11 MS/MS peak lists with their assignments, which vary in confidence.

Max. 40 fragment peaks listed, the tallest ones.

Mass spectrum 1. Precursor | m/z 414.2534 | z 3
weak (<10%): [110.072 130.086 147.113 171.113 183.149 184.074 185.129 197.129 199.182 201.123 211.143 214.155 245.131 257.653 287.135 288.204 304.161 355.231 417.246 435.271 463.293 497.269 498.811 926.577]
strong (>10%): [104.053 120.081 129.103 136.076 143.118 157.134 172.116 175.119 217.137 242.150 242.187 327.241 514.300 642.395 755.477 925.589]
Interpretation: MLAGILKPIER
Confidence: near certain, 99%
Other contenders: none
Labelled peaks: {"imm(M)": 104.053, "int(GI-CO)": 143.118, "int(LA-CO)": 157.134, "int(GI)": 171.113, "y1": 175.119, "int(PI-CO)": 183.149, "int(LA)": 185.129, "int(PI)": 211.143, "a2": 217.137, "int(LAG)": 242.150, "int(LK)": 242.187, "b2": 245.131, "y4²⁺": 257.653, "y2-NH3": 287.135, "y2": 304.161, "b7-H2O²⁺": 355.231, "y3": 417.246, "y8²⁺": 463.293, "y4-NH3": 497.269, "y9²⁺": 498.811, "y4": 514.300, "y5": 642.395, "y6": 755.477, "y8": 925.589}

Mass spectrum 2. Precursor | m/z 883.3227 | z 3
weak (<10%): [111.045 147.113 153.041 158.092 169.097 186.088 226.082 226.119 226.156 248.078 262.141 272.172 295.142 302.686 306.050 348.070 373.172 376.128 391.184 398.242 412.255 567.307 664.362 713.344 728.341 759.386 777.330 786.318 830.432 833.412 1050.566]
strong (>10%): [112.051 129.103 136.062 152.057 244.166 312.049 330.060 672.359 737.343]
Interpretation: [Gln->pyro-Glu]-QNGGDKEGS[Phospho]GDENGS[Phospho]DQASPAIEDK
Confidence: likely, 80%
Other contenders: [Gln->pyro-Glu]-QNGGDKEGS[Phospho]GDENGSDQAS[Phospho]PAIEDK, long shot, 5%; something unlisted, long shot, 15%
Labelled peaks under the best match: {"y1-H2O": 129.103, "y1": 147.113, "b2": 226.082, "y2": 262.141, "y3-H2O": 373.172, "y3": 391.184, "y6": 672.359, "y7": 759.386, "y8": 830.432}

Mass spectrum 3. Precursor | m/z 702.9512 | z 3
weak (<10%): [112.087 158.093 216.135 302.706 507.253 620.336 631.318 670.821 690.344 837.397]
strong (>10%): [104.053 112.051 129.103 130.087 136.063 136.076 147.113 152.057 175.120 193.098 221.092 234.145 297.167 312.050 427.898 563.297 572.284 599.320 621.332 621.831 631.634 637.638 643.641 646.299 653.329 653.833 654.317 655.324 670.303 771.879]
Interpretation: GYMYDRPGS[Phospho]RGS[Phospho]ISSSAR
Confidence: toss-up, 45%
Other contenders: GYMY[Phospho]DRPGS[Phospho]RGSISSSAR, long shot, 20%; GYMY[Phospho]DRPGSRGS[Phospho]ISSSAR, long shot, 15%; something unlisted, long shot, 20%
Labelled peaks under the best match: {"imm(M)": 104.053, "imm(R-NH3)": 112.087, "imm(Y)": 136.076, "y1-NH3": 158.093, "y1": 175.120, "a2": 193.098, "b2": 221.092, "y5": 507.253, "y6": 620.336, "p-H3PO4³⁺": 670.303, "y13-H3PO4²⁺": 690.344}

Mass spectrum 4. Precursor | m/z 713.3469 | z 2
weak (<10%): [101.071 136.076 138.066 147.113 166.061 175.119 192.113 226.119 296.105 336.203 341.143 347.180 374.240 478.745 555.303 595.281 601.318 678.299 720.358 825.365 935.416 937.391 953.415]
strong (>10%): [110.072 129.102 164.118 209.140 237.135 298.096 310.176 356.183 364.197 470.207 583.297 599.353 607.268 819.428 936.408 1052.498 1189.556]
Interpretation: HVHVQFAHC[Carbamidomethyl]YK
Confidence: near certain, 99%
Other contenders: none
Labelled peaks: {"imm(Q)": 101.071, "imm(H)": 110.072, "y1-H2O": 129.102, "imm(Y)": 136.076, "y1": 147.113, "a2": 209.140, "b2": 237.135, "int(HC[Carbamidomethyl])": 298.096, "y2": 310.176, "int(VHV)": 336.203, "b3-H2O": 356.183, "y3": 470.207, "b8²⁺": 478.745, "y9²⁺": 595.281, "b5": 601.318, "y4": 607.268, "y5": 678.299, "b7": 819.428, "y6": 825.365, "y7-NH3": 936.408, "y8": 1052.498, "y9": 1189.556}

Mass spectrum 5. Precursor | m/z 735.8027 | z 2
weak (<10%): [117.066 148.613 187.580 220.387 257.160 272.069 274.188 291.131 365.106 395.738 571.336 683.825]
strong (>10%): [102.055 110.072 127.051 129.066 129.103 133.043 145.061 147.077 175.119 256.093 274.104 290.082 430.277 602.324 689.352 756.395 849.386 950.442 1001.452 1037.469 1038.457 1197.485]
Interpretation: GSEC[Carbamidomethyl]STC[Carbamidomethyl]SGDGVVR
Confidence: near certain, 99%
Other contenders: none
Labelled peaks: {"imm(E)": 102.055, "a2": 117.066, "b2-H2O": 127.051, "imm(C(cam))": 133.043, "b2": 145.061, "y1": 175.119, "b3-H2O": 256.093, "y2-NH3": 257.160, "int(EC[Carbamidomethyl]-H2O)": 272.069, "b3": 274.104, "y2": 274.188, "int(EC[Carbamidomethyl])": 290.082, "y4": 430.277, "y6": 602.324, "y7": 689.352, "y8": 849.386, "y9": 950.442, "y10": 1037.469, "y11": 1197.485}

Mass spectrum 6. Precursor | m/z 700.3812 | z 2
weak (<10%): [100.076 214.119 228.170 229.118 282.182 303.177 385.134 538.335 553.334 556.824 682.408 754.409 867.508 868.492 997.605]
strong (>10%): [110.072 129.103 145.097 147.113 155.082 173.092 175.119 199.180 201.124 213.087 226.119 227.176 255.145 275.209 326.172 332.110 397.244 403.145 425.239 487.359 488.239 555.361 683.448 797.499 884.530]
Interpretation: ATDDLSNKPLAVR
Confidence: near certain, 99%
Other contenders: none
Labelled peaks: {"a2": 145.097, "b2-H2O": 155.082, "b2": 173.092, "y1": 175.119, "int(LS)": 201.124, "int(DL)": 229.118, "int(PLA)": 282.182, "int(TDD)": 332.110, "b4-H2O": 385.134, "b4": 403.145, "y5-NH3": 538.335, "y5": 555.361, "y10²⁺": 556.824, "y7": 797.499, "y8-NH3": 867.508, "y8": 884.530, "y9": 997.605}

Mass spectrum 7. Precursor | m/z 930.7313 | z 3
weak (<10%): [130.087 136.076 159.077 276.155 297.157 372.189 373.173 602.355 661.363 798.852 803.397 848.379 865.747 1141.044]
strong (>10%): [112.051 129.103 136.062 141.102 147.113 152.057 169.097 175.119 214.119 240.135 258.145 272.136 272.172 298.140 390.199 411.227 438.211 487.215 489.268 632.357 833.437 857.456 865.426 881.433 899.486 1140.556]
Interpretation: GEKGDS[Phospho]SAGSRPDSAT[Phospho]EVPAELVNEK
Confidence: long shot, 10%
Other contenders: GEKGDSS[Phospho]AGSRPDSAT[Phospho]EVPAELVNEK, long shot, 10%; GEKGDSSAGSRPDS[Phospho]AT[Phospho]EVPAELVNEK, long shot, 10%; GEKGDS[Phospho]SAGSRPDS[Phospho]ATEVPAELVNEK, long shot, 10%; something unlisted, toss-up, 60%
Labelled peaks under the best match: {"y1-H2O": 129.103, "y1-NH3": 130.087, "y1": 147.113, "a2": 159.077, "y2-H2O": 258.145, "y2": 276.155, "b3-H2O": 297.157, "b3-NH3": 298.140, "b4": 372.189, "y3-NH3": 373.173, "y3": 390.199, "int(PAEL)": 411.227, "b5": 487.215, "y4": 489.268, "y5": 602.355, "y8": 899.486}

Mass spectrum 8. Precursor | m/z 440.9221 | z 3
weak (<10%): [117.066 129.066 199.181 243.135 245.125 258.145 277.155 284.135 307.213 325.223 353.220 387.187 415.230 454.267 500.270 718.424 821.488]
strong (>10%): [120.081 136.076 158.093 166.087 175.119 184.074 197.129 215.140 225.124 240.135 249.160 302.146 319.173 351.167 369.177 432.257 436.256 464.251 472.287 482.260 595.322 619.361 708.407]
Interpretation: EIGSILLYLGSR
Confidence: near certain, 99%
Other contenders: none
Labelled peaks: {"imm(Y)": 136.076, "y1-NH3": 158.093, "y1": 175.119, "a2": 215.140, "b2-H2O": 225.124, "int(IGS-H2O)": 240.135, "b2": 243.135, "y2-NH3": 245.125, "int(LY-CO)": 249.160, "int(IGS)": 258.145, "int(LY)": 277.155, "y3-NH3": 302.146, "y3": 319.173, "b4-H2O": 369.177, "b4": 387.187, "y4-NH3": 415.230, "y4": 432.257, "b5-H2O": 482.260, "b5": 500.270, "y5": 595.322, "y6": 708.407, "y7": 821.488}

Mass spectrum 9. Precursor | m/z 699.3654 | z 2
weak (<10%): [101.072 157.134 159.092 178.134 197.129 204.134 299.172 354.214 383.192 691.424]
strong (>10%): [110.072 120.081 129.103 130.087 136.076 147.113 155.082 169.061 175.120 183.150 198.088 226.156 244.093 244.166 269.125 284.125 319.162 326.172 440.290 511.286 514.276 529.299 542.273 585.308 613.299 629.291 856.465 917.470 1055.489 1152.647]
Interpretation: LGFSHPVEMGVPK
Confidence: very likely, 90%
Other contenders: none
Labelled peaks: {"imm(H)": 110.072, "imm(F)": 120.081, "y1-H2O": 129.103, "y1-NH3": 130.087, "y1": 147.113, "y2-H2O": 226.156, "y2": 244.166, "int(PVE)": 326.172, "a5": 514.276, "b5": 542.273, "int(PVEMGV)": 613.299, "y8": 856.465}

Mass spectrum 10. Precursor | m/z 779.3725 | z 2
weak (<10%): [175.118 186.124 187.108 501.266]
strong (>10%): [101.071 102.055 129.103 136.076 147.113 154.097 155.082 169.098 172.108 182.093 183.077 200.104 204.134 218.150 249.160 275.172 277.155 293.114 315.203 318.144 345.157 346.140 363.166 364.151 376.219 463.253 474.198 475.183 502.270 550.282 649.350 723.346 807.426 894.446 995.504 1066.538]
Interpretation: QAYEATSGTVSSTAGK
Confidence: near certain, 99%
Other contenders: none
Labelled peaks: {"a1": 101.071, "imm(E)": 102.055, "y1-H2O": 129.103, "imm(Y)": 136.076, "y1": 147.113, "a2": 172.108, "b2-H2O": 182.093, "b2-NH3": 183.077, "y2-H2O": 186.124, "y2-NH3": 187.108, "b2": 200.104, "y2": 204.134, "y3": 275.172, "int(YE)": 293.114, "b3-H2O": 345.157, "b3-NH3": 346.140, "b3": 363.166, "int(AYE)": 364.151, "y4": 376.219, "y5": 463.253, "b4-H2O": 474.198, "b4-NH3": 475.183, "y6": 550.282, "y7": 649.350, "y9": 807.426, "y10": 894.446, "y11": 995.504, "y12": 1066.538}

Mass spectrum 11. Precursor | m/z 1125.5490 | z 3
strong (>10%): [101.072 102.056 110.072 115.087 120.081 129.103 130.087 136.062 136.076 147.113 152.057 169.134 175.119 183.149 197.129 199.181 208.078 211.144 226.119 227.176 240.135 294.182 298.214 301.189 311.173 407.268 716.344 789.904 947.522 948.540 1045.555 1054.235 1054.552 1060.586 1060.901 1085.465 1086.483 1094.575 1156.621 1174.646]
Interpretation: S[Phospho]SLPQST[Phospho]PGRTSRGTTAELLGAVPVNTELFK
Confidence: long shot, 15%
Other contenders: S[Phospho]S[Phospho]LPQSTPGRTSRGTTAELLGAVPVNTELFK, long shot, 10%; S[Phospho]SLPQSTPGRTS[Phospho]RGTTAELLGAVPVNTELFK, long shot, 5%; S[Phospho]SLPQS[Phospho]TPGRTSRGTTAELLGAVPVNTELFK, long shot, 5%; something unlisted, likely, 65%
Labelled peaks under the best match: {"imm(Q)": 101.072, "imm(E)": 102.056, "imm(F)": 120.081, "y1-H2O": 129.103, "y1-NH3": 130.087, "y1": 147.113, "y2": 294.182, "int(PVN)": 311.173, "y3": 407.268, "y8": 947.522, "y11": 1174.646}

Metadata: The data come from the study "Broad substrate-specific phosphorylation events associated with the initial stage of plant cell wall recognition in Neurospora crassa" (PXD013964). Source species: Neurospora crassa. For digestion, trypsin was used. The mass spectrometer was Q Exactive.